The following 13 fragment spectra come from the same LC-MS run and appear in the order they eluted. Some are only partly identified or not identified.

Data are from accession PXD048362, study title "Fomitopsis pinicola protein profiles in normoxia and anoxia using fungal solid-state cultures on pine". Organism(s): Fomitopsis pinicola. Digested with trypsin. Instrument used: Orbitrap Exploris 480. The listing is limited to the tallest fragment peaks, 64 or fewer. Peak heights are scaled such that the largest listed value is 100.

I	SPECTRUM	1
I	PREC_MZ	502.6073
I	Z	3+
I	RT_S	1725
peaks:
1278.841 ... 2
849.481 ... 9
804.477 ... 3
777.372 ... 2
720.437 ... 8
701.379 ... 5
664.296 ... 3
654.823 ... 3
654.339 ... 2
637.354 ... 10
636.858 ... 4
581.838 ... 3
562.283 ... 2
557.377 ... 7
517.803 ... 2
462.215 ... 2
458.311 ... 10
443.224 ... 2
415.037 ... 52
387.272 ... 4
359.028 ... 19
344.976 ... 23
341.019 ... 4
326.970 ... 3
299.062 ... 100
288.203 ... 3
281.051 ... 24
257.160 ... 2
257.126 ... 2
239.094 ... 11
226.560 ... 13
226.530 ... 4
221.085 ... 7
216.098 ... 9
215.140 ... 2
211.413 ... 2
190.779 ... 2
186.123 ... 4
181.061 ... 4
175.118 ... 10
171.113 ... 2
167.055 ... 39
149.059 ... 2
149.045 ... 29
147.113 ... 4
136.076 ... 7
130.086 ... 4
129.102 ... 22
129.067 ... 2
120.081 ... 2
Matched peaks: 136.076 immonium Y, 175.118 y1, 216.098 b2, 288.203 y2, 387.272 y3, 458.311 y4, 517.803 y9(2+), 557.377 y5, 581.838 y11(2+), 636.858 y12-18(2+), 637.354 y12-17(2+), 701.379 y13-17(2+), 720.437 y6, 849.481 y7
Assignment: SQQGAGKEYVAVLR - 99%
Precursor mass error: +0.2 ppm | Neutral mass: 1504.800 Da | Order taken from the database: S1-Q2, G4-A5, G6-K7

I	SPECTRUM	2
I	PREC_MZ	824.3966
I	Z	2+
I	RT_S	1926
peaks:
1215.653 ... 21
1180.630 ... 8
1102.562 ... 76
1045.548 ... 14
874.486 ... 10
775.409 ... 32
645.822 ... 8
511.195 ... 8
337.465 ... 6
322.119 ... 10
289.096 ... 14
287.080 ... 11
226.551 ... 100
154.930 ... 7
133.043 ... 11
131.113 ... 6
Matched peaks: 133.043 immonium C(cam), 287.080 b3-18, 289.096 int(C[Carbamidomethyl]Q), 775.409 y8, 874.486 y9, 1045.548 y11, 1102.562 y12, 1215.653 y13
Assignment: GSC[Carbamidomethyl]QIGGNVSTNAGGLR - 90%
Precursor mass error: -0.5 ppm | Neutral mass: 1646.779 Da | Order taken from the database: G1-Q4, G7-N8, S10-R17

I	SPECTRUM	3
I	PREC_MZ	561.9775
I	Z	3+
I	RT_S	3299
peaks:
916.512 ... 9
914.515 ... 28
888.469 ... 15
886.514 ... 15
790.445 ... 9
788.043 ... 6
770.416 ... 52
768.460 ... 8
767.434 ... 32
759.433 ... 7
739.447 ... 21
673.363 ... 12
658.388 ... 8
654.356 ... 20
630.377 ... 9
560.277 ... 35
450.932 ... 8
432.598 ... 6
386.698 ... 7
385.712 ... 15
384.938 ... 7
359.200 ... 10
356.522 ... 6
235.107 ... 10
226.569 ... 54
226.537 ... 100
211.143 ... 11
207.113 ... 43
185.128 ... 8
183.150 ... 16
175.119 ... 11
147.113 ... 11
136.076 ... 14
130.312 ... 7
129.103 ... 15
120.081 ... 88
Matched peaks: 120.081 immonium F, 175.119 y1, 183.150 int(PI-28), 211.143 int(PI), 359.200 y3, 385.712 y7(2+), 560.277 y5, 654.356 b6, 673.363 y6, 739.447 a7, 767.434 b7, 770.416 y7, 886.514 a8, 914.515 b8
Assignment: GTERPIIFPLSNPSR - 99%
Precursor mass error: +0.2 ppm | Neutral mass: 1682.911 Da | Order taken from the database: G1-I6, S11-N12, P13-S14

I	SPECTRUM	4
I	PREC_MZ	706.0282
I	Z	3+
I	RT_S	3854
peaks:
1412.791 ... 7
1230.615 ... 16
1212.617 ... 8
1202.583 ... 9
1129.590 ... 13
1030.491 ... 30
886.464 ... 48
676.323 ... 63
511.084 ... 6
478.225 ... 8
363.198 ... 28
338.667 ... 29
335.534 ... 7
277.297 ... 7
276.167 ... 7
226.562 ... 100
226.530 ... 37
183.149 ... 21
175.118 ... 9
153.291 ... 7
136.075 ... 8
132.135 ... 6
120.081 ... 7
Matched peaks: 175.118 y1, 276.167 y2, 338.667 y6(2+), 363.198 y3, 478.225 y4, 676.323 y6, 886.464 y8, 1030.491 b10, 1212.617 b12-18, 1230.615 b12
Assignment: AGMSIGRIEDVTPIPTDSTR - 90%
Precursor mass error: -0.1 ppm | Neutral mass: 2115.063 Da | Order taken from the database: A1-D10, V11-T12, P13-I14, P15-T16

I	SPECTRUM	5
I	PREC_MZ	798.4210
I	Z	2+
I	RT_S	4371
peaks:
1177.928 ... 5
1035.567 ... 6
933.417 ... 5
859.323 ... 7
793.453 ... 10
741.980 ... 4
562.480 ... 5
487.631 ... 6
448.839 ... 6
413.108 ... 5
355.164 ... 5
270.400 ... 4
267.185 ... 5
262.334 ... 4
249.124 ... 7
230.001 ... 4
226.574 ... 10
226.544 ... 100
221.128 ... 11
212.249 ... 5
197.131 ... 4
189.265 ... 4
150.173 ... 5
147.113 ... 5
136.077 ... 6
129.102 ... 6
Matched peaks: 129.102 y1-18, 147.113 y1, 221.128 a2, 249.124 b2, 793.453 y7, 1035.567 y9
Assignment: TFSPQEISSM[Oxidation]VLIK - 90%
Precursor mass error: -0.1 ppm | Neutral mass: 1594.827 Da | Order taken from the database: T1-F2, S3-Q5, E6-I7, S8-I13

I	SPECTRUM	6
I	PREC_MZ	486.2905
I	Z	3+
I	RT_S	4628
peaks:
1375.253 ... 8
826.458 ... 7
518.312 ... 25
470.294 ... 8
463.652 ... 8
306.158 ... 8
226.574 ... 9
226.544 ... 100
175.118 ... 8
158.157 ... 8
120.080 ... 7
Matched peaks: 175.118 y1, 306.158 y2, 470.294 b4, 518.312 y4, 826.458 b7
Assignment: KDLIINEILVMR - 90%
Precursor mass error: +0.9 ppm | Neutral mass: 1455.850 Da | Order taken from the database: K1-I4, I5-E7, L9-V10

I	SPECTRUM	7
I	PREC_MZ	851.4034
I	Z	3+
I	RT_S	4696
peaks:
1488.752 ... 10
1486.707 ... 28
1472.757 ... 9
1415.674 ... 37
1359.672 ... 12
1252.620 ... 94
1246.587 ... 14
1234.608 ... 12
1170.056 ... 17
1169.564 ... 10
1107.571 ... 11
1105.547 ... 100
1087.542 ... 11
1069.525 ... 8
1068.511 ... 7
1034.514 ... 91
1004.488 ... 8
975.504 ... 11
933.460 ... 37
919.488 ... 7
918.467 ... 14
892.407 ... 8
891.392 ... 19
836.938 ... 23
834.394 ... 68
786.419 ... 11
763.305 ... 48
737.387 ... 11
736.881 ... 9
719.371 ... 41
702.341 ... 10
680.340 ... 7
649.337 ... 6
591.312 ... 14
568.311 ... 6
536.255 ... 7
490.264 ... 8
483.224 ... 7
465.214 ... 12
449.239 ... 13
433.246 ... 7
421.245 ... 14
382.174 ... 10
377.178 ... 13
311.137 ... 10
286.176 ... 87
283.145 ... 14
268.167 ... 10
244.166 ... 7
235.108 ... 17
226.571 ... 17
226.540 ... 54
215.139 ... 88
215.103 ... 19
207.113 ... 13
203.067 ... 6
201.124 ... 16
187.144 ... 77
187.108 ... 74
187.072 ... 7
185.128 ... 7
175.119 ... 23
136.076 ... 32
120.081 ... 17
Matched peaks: 136.076 immonium Y, 175.119 y1, 187.108 a2, 215.103 b2, 680.340 y11(2+), 736.881 y12(2+), 737.387 y12(2+) isotope, 763.305 y6, 786.419 y13(2+), 836.938 y14(2+), 891.392 y7, 918.467 y15(2+), 1004.488 y8, 1169.564 y20(2+), 1170.056 y20(2+) isotope, 1246.587 y10, 1359.672 y11, 1472.757 y12
Assignment: DVSDGENYTVLLNQLKPDEC[Carbamidomethyl]SR - 99%
Precursor mass error: +0.9 ppm | Neutral mass: 2551.188 Da | Order taken from the database: D1-V2, S3-N7, N13-Q14, P17-S21

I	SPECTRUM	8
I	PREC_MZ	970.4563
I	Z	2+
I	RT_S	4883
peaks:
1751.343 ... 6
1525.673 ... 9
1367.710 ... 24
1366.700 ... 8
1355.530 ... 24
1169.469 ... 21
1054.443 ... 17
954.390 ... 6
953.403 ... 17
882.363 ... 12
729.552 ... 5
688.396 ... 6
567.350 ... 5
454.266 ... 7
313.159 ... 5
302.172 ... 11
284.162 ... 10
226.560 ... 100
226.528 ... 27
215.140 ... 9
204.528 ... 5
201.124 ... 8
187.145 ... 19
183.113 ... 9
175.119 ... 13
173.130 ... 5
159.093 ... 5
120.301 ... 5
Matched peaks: 159.093 immonium W, 173.130 int(IS-28), 175.119 y1, 183.113 int(IS-18), 187.145 a2, 201.124 int(IS), 215.140 b2, 284.162 b3-18, 302.172 b3, 454.266 b5-18, 567.350 b6-18, 882.363 y7, 953.403 y8, 1054.443 y9, 1169.469 y10, 1355.530 y11, 1525.673 y13
Assignment: TISLGLWDTAGQEDYDR - 99%
Precursor mass error: +1.1 ppm | Neutral mass: 1938.898 Da | Order taken from the database: T1-I2, G5-L6, G11-D16

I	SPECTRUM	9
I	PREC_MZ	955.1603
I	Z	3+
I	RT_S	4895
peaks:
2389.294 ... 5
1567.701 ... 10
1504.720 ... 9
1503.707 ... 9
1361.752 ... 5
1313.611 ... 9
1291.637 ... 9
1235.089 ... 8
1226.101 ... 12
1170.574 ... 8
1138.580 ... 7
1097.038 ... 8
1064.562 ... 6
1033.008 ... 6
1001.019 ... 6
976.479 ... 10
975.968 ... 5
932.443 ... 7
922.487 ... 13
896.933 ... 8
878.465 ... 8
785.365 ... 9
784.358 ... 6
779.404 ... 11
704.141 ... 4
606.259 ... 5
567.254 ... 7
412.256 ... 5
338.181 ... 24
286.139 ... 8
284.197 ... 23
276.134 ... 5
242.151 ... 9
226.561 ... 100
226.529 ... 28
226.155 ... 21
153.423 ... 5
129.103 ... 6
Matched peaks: 284.197 b3, 338.181 y2, 412.256 int(GIIQ), 567.254 y4, 779.404 y6, 784.358 y13(2+), 878.465 y7, 896.933 y15(2+), 932.443 y16(2+), 975.968 y17(2+), 1503.707 y13-64, 1504.720 y13-64 isotope, 1567.701 y13
Assignment: IGIIQFQLSAPKPDM[Oxidation]DNTVVINDYR - 90%
Precursor mass error: +0.2 ppm | Neutral mass: 2862.459 Da | Order taken from the database: I1-I3, I4-L8, P11-K12, P13-T18, V20-I21, N22-D23, Y24-R25

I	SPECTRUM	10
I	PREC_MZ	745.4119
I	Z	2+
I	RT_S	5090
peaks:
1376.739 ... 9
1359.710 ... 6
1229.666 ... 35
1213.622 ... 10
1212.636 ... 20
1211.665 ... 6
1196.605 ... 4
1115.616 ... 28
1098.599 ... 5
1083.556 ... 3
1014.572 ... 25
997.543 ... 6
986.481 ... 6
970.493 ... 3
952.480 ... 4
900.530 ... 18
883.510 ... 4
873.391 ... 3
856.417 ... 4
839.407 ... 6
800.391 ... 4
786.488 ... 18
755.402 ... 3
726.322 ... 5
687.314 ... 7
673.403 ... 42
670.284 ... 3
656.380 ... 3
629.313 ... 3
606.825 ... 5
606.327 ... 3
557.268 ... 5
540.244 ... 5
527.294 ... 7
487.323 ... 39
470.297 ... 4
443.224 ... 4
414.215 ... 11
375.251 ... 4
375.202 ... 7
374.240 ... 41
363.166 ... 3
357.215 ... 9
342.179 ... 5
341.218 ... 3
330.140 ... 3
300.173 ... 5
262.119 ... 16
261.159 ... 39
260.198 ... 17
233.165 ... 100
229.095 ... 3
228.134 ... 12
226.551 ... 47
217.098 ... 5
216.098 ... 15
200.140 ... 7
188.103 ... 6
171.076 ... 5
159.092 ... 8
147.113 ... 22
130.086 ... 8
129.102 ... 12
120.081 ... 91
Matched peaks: 120.081 immonium F, 129.102 y1-18, 130.086 y1-17, 147.113 y1, 159.092 immonium W, 188.103 int(NT-28), 200.140 int(NL-28), 216.098 int(NT), 228.134 int(NL), 229.095 int(NN), 233.165 a2, 260.198 y2, 261.159 b2, 262.119 int(FN), 300.173 int(LW), 330.140 int(NTN), 341.218 int(INL), 342.179 int(NNL), 357.215 y3-17, 363.166 int(FNT), 374.240 y3, 375.202 b3, 414.215 int(NLW), 443.224 int(TNNL), 470.297 y4-17, 487.323 y4, 527.294 int(NLWI), 606.327 y10-18(2+), 606.825 y10-17(2+), 656.380 y5-17, 673.403 y5, 687.314 b6-17, 786.488 y6, 800.391 b7-17, 883.510 y7-17, 900.530 y7, 986.481 b8-17, 997.543 y8-17, 1014.572 y8, 1098.599 y9-17, 1115.616 y9, 1229.666 y10, 1359.710 y11-17, 1376.739 y11
Assignment: IFNTNNLWINLK - 50%; or IFNTNNLWLNLK - 50%
Mass alone cannot separate the I and L versions.
Neutral mass: 1488.809 Da

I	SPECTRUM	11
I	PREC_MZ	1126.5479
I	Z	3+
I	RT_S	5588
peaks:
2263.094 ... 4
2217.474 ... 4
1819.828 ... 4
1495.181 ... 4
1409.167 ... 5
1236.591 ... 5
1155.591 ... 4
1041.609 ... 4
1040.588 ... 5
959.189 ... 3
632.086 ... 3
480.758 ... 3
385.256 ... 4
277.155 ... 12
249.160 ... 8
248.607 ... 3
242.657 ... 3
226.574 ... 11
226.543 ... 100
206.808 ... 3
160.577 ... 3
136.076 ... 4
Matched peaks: 136.076 immonium Y, 249.160 a2, 277.155 b2, 385.256 y3, 1040.588 y9, 1155.591 y10, 1236.591 y21(2+), 1819.828 y15
Assignment: YLIATSEQPISAFHSDEWFDSPETQLPIR - 60%
Neutral mass: 3376.622 Da

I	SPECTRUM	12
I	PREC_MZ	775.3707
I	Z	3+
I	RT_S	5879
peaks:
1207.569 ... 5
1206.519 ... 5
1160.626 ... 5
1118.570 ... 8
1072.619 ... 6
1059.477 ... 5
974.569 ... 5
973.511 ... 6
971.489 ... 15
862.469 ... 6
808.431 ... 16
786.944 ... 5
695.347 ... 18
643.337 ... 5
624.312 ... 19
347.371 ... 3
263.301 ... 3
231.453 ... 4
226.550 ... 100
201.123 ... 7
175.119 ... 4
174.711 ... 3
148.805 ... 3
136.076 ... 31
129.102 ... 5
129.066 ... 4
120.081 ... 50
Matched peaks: 120.081 immonium F, 136.076 immonium Y, 175.119 y1, 624.312 y5, 695.347 y6, 808.431 y7, 971.489 y8, 1059.477 b10, 1118.570 y9
Assignment: IGSFGPQEDQFFYLASQYAR - 90%
Precursor mass error: -0.3 ppm | Neutral mass: 2323.090 Da | Order taken from the database: I1-Q10, S16-A19

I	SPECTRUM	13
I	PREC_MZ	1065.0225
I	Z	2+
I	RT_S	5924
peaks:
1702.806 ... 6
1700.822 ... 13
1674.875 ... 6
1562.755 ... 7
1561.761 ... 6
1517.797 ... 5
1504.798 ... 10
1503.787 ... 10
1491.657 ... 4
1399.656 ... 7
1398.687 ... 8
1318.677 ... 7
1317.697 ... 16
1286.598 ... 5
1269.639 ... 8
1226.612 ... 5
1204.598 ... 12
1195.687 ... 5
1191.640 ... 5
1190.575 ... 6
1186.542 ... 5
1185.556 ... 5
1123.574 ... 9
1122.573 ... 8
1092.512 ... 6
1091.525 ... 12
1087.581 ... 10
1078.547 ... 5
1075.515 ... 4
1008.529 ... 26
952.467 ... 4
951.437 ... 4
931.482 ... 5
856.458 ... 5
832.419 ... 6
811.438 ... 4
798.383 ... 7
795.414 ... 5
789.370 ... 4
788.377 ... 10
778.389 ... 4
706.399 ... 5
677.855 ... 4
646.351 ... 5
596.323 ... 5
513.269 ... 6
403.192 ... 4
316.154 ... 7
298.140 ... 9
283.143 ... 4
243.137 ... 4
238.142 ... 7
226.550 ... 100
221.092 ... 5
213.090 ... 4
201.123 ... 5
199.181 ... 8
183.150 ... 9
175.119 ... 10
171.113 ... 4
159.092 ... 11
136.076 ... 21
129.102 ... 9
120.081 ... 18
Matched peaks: 120.081 immonium F, 136.076 immonium Y, 175.119 y1, 298.140 b3-18, 316.154 b3, 513.269 y4-18, 788.377 y6, 951.437 y7, 1185.556 y9, 1286.598 y10, 1700.822 y14
Assignment: DSILPLGFTFSYPC[Carbamidomethyl]LQDR - 90%
Precursor mass error: +0.2 ppm | Neutral mass: 2128.030 Da | Order taken from the database: D1-I3, P5-F8, F10-S11, P13-D17
Probable co-eluting peptide: YGISFYEFNPLGGGFFTGR/2 at m/z 1065.01, with 221.092 b2, 1008.529 y10, 1122.573 y11, 1269.639 y12, 1398.687 y13, 1561.761 y14